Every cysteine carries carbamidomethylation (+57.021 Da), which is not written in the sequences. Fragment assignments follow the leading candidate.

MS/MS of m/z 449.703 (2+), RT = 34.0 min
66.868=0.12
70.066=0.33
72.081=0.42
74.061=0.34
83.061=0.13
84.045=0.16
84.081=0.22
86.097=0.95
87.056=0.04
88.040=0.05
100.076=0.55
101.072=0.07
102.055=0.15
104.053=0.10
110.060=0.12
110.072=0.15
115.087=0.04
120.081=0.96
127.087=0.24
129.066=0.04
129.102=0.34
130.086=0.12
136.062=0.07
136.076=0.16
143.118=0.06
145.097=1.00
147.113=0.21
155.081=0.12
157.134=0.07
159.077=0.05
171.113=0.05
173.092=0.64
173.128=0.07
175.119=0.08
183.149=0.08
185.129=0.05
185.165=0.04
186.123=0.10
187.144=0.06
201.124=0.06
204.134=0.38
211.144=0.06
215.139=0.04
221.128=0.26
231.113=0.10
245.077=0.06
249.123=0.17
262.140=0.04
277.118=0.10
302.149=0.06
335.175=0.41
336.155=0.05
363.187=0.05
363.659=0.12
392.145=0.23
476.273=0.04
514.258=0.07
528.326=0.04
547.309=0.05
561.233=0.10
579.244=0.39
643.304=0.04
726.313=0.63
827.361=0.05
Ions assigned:
- 74.061: immonium T
- 84.045: immonium E-H2O
- 84.081: immonium K-NH3
- 88.040: immonium D
- 102.055: immonium E
- 104.053: immonium M
- 120.081: immonium F
- 129.102: y1-H2O
- 130.086: y1-NH3
- 145.097: a2
- 147.113: y1
- 155.081: b2-H2O
- 173.092: b2
- 186.123: y2-H2O
- 204.134: y2
- 221.128: internal TF-CO
- 231.113: internal TF-H2O
- 245.077: internal ED
- 249.123: internal TF
- 277.118: internal FE
- 302.149: b3-H2O
- 335.175: y3
- 363.659: y6++
- 392.145: internal FED
- 561.233: y5-H2O
- 579.244: y5
- 726.313: y6
- 827.361: y7
Assignment: ATFEDMGK
Probability correct: 99%
Lower-ranked matches: none close
Chemical formula: C38H59N9O14S
Monoisotopic mass: 897.3902 Da
Matched intensity: 62%
Bonds covered: 6 of 7
Protein match: Ribosomal protein L14 (GL50803_0014091, A8B4F8)
Residues: 104-111
Protein's organism: Giardia intestinalis
Residues whose order the peaks leave open: E4-D5
Further peaks fit a co-eluting peptide: RLEDESAALTDK, charge 3, m/z 449.90; its peaks: y2 262.140, y3 363.187, y4 476.273, b4 514.258, y5 547.309, b5 643.304

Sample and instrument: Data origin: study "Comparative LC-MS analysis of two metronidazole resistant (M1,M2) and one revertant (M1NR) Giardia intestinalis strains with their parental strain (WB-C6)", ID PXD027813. Sample from Giardia lamblia ATCC 50803. Recorded for this sample: material: trophozoite cells; medium: TYI-S-33; strain: WB-C6; genotype: parental, metronidazole sensitive. Digestion enzyme: trypsin. MS2 spectra: HCD, acquired on Q Exactive Plus.